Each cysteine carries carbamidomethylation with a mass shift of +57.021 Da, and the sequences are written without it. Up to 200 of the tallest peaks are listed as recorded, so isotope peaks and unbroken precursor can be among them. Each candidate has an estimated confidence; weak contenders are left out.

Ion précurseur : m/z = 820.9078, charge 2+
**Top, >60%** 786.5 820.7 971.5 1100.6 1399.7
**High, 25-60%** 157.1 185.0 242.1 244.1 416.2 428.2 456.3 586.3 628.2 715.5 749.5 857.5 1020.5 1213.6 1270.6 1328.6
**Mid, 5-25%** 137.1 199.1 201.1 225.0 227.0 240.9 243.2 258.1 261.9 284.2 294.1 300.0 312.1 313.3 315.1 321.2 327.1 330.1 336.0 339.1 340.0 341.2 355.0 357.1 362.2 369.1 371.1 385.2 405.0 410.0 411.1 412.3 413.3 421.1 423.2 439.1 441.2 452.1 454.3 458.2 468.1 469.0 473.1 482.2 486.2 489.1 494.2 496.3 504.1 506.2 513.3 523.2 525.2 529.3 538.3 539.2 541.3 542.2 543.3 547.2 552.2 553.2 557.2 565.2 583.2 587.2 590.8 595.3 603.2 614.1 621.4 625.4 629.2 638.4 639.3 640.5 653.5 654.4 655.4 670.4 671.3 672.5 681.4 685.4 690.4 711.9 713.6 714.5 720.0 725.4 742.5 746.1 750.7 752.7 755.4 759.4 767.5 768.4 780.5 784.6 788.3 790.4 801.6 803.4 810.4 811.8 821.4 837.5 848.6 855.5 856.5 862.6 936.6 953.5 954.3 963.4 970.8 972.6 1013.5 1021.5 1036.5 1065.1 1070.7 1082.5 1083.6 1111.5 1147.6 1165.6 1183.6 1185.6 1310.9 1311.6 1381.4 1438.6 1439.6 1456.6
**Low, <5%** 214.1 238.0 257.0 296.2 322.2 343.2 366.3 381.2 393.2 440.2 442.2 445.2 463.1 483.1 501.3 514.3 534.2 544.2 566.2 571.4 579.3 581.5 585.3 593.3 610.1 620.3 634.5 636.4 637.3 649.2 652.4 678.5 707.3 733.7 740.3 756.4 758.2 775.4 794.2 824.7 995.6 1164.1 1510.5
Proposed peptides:
* ALQDLENAASGDATVR(+10), 99%
Molecular formula: C60[13C]6H111N17[15N]4O27
Calculated monoisotopic mass: 1639.8041 Da
Matched intensity: 36%
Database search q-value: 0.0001
Observed mass: 1639.801 Da
Fragment matches:
157.1  a2
185.0  y1 or b2
284.2  y2
296.2  b3-17
313.3  b3
385.2  y3
410.0  b4-18
428.2  b4
456.3  y4
486.2  y10^2
513.3  a5
523.2  b5-18
541.3  b5
571.4  y5
628.2  y6
629.2  y6 M+1
652.4  b6-18
670.4  b6
715.5  y7
768.4  y8-18
784.6  b7
786.5  y8
811.8  prec-18^2
855.5  b8
857.5  y9
953.5  y10-18
971.5  y10
972.6  y10 M+1
995.6  b10-18
1013.5  b10
1070.7  b11
1082.5  y11-18
1083.6  y11-17
1100.6  y11
1185.6  b12
1213.6  y12
1311.6  y13-17
1328.6  y13
1456.6  y14 or b15

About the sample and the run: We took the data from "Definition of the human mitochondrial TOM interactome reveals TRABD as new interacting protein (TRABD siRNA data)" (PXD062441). The sample originates from Homo sapiens. Experimental condition: strain: HEK293 Flp-In T-REx; material: whole cell lysate; medium: SILAC DMEM high glucose with 10% dialyzed FBS; time: 72 h after siRNA transfection; silac mix: TRABD siRNA versus non-targeting siRNA. Cleaved with trypsin. Acquisition details: instrument Orbitrap Ascend, fragmentation HCD. Expect fragment mass errors of up to 0.5 m/z.